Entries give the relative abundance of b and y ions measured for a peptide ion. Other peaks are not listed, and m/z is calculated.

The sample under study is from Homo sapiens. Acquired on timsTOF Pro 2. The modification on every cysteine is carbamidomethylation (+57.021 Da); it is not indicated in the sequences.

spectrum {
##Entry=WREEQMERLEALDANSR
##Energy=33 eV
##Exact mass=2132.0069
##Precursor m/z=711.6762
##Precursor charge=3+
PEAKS
989.415,999 [b7] 843.899,901 [b13^2] 766.878,803 [y13^2] 573.261,744 [b8^2]
447.231,431 [y4] 895.921,431 [y15^2] 601.273,255 [b4] 746.379,235 [y7]
694.325,196 [b10^2] 875.422,196 [y8]
}

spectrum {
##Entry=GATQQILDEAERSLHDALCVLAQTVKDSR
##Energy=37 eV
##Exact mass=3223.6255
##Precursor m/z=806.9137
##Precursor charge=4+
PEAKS
509.288,999 [y9^2] 377.178,840 [y3] 695.380,809 [y12^2] 505.273,714 [y4]
358.172,507 [b4] 904.485,507 [y8] 1104.539,507 [b20^2] 788.412,428 [y14^2]
599.315,396 [b6] 604.341,380 [y5] 833.448,380 [y7] 486.231,365 [b5]
705.389,365 [y6] 262.151,174 [y2] 856.941,174 [y15^2] 1055.005,159 [b19^2]
}

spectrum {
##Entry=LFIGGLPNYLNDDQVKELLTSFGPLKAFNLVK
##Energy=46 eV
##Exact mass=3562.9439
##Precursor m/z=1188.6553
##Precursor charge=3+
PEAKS
488.287,999 [b5] 601.371,951 [b6] 1421.815,951 [y13] 1482.297,872 [y26^2]
691.414,745 [y6] 812.466,619 [b8] 1595.861,412 [y29^2] 1029.646,365 [y9]
431.265,333 [b4] 1072.075,333 [b19^2] 1472.795,222 [b27^2] 620.377,206 [y5]
261.160,159 [b2] 1433.771,159 [y25^2]
}

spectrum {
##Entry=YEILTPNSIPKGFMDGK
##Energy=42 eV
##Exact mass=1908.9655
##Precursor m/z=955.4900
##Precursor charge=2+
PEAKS
1290.651,999 [y12] 1031.541,812 [b9] 1391.699,812 [y13] 293.113,796 [b2]
519.281,687 [b4] 620.329,687 [b5] 1193.598,531 [y11] 597.270,515 [y5]
879.439,406 [y8] 406.197,359 [b3] 1460.778,328 [b13] 319.161,187 [y3]
654.292,156 [y6] 1504.783,156 [y14]
}

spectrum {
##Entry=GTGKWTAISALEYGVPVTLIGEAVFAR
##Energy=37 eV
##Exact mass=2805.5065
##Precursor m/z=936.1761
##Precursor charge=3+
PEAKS
689.854,999 [b13^2] 1215.637,797 [b12] 636.869,783 [y12^2] 1272.731,729 [y12]
767.899,716 [b15^2] 1591.884,607 [y15] 393.224,472 [y3] 718.364,459 [b14^2]
492.293,432 [y4] 749.394,351 [y7] 563.330,338 [y5] 702.357,324 [b7]
1076.610,149 [y10] 1281.186,135 [b25^2] 1435.722,135 [b14]
}

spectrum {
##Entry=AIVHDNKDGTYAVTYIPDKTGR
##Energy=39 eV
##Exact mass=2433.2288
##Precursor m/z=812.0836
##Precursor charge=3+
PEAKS
673.363,999 [y6] 643.312,622 [b12^2] 1007.497,490 [y18^2] 284.197,463 [b3]
892.963,463 [y16^2] 786.447,437 [y7] 1149.626,384 [y10] 525.783,331 [y9^2]
692.846,331 [b13^2] 692.367,324 [y12^2] 1220.663,304 [y11] 607.794,298 [b11^2]
778.421,291 [b7] 1050.558,291 [y9] 337.185,284 [y6^2] 743.370,278 [b14^2]
824.902,278 [b15^2] 461.283,271 [y4] 421.256,265 [b4] 610.835,258 [y11^2]
447.227,185 [b8^2] 333.188,172 [y3] 881.444,146 [b16^2] 949.510,146 [y8]
949.984,146 [y17^2] 893.448,132 [b8] 1648.797,132 [b15] 526.262,86 [b10^2]
1214.580,79 [b11] 475.259,66 [y8^2] 1051.531,66 [b19^2]
}

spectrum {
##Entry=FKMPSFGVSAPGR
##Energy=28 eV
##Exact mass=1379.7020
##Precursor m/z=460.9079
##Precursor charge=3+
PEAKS
329.193,999 [y3] 586.331,680 [y6] 487.262,478 [y5] 643.352,449 [y7]
877.453,319 [y9] 400.230,188 [y4] 591.296,145 [b5]
}

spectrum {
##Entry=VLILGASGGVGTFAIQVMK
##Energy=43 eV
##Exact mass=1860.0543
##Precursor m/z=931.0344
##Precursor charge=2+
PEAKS
505.280,999 [y4] 496.349,874 [b5] 439.328,819 [b4] 326.244,680 [b3]
937.518,583 [y8] 1150.629,541 [y11] 768.461,513 [b9] 213.160,500 [b2]
567.386,472 [b6] 1207.650,458 [y12] 867.530,430 [b10] 377.222,416 [y3]
836.470,375 [y7] 994.539,319 [y9] 1243.704,291 [b14] 1294.682,291 [y13]
1422.741,166 [y15] 618.364,139 [y5] 1093.607,139 [y10] 1535.825,139 [y16]
}

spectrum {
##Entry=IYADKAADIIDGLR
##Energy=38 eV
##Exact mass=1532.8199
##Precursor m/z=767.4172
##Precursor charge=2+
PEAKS
345.224,999 [y3] 573.336,984 [y5] 591.314,924 [b5] 348.192,865 [b3]
1359.715,731 [b13] 277.155,671 [b2] 943.521,552 [y9] 463.219,522 [b4]
872.484,522 [y8] 801.446,492 [y7] 733.388,403 [b7] 686.420,388 [y6]
1071.616,388 [y10] 460.251,373 [y4] 1257.680,373 [y12] 1189.610,343 [b11]
1074.583,209 [b10] 662.351,164 [b6]
}

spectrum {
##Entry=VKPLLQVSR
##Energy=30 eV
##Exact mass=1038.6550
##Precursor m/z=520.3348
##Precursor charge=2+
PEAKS
812.499,999 [y7] 715.446,302 [y6] 602.362,289 [y5] 489.278,244 [y4]
325.223,157 [b3] 262.151,107 [y2] 940.594,101 [y8] 361.219,69 [y3]
679.450,21 [b6] 228.171,19 [b2]
}

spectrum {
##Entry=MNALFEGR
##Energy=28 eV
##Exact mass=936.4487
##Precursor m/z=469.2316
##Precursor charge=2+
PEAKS
508.251,999 [y4] 692.373,915 [y6] 361.183,475 [y3] 621.336,405 [y5]
232.140,363 [y2] 246.091,349 [b2] 806.416,259 [y7] 317.128,77 [b3]
}

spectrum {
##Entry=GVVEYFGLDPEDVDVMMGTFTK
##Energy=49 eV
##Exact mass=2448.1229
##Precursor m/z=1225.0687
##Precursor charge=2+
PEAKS
695.340,999 [b6] 684.339,696 [y6] 548.271,645 [b5] 1206.568,582 [b11]
815.379,480 [y7] 385.208,455 [b4] 553.298,329 [y5] 1128.543,303 [y10]
1697.776,303 [y15] 980.472,266 [b9] 1029.474,266 [y9] 1469.665,266 [y13]
865.445,139 [b8] 752.361,126 [b7] 1634.758,126 [b15]
}

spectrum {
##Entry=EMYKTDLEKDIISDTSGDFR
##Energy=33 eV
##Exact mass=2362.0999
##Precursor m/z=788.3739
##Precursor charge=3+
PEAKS
682.315,999 [y6] 627.290,712 [b10^2] 768.323,670 [b6] 884.374,670 [y8]
997.458,659 [y9] 424.154,617 [b3] 740.374,584 [b12^2] 1253.572,574 [b10]
494.236,563 [y4] 1225.570,521 [y11] 261.090,500 [b2] 322.187,500 [y2]
499.233,489 [y9^2] 677.336,468 [y12^2] 581.268,319 [y5] 552.249,298 [b4]
970.484,287 [y17^2] 841.403,276 [b14^2] 1052.016,276 [y18^2] 653.296,266 [b5]
683.832,266 [b11^2] 1479.740,266 [b12] 798.399,255 [y14^2] 569.776,234 [b9^2]
1021.467,234 [b18^2] 881.407,149 [b7] 1010.450,117 [b8] 1366.656,117 [b11]
797.342,106 [y7] 1110.543,106 [y10]
}